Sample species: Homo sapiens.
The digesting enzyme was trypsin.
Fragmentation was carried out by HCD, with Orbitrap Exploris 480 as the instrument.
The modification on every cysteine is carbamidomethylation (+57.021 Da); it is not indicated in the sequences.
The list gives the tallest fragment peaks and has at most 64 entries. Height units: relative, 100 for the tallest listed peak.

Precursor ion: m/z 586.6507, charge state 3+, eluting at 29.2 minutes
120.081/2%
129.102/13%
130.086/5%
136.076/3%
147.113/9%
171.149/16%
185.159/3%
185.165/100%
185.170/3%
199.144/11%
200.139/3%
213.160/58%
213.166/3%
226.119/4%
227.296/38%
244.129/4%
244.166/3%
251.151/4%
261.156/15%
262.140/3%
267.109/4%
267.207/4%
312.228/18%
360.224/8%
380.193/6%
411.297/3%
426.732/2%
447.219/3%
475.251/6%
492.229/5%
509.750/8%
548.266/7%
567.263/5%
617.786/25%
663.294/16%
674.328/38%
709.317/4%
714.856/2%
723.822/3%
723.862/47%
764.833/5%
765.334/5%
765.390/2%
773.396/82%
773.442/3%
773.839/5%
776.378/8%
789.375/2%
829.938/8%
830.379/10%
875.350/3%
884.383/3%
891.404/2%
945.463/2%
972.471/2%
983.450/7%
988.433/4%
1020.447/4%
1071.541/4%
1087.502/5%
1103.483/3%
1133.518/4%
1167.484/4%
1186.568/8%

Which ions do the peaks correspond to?
147.113 y1; 261.156 y2; 360.224 y3; 475.251 y4; 509.750 y9²⁺; 1133.518 y10; 567.263 y10²⁺; 617.786 y11²⁺; 674.328 y12²⁺; 723.862 y13²⁺; 773.396 y14²⁺; 829.938 y15²⁺; 213.160 b2; 312.228 b3; 411.297 b4; 129.102 y1-H2O; 130.086 y1-NH3; 244.129 y2-NH3; 714.856 y13-H2O²⁺; 185.165 a2; 171.149 VV-CO internal; 199.144 VV internal

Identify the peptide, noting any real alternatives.
  VIVVITDGRSQDDVNK, probability 99%
Likely also present: VIEHIM[Oxidation]EDLDTNADK/3 at m/z 586.95, with 262.140 y2; 447.219 y4; 548.266 y5; 663.294 y6; 776.378 y7; 891.404 y8; 983.450 b8; 1020.447 y9; 1167.484 y10